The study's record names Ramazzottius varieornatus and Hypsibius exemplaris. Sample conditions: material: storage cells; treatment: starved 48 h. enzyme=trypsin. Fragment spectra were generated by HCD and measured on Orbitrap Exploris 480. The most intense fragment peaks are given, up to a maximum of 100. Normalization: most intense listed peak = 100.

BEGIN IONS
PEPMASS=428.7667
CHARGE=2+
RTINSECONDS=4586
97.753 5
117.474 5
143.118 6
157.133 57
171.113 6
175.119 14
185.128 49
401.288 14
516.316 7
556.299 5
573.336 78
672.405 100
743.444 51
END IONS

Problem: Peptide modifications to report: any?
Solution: The answer is no.

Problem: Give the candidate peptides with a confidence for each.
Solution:
  LAVGDLIR (confidence 0.99)

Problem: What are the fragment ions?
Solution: y1 at 175.119, y3 at 401.288, y4 at 516.316, y5 at 573.336, y6 at 672.405, y7 at 743.444, b2 at 185.128, a2 at 157.133, internal AV-CO at 143.118, internal AV at 171.113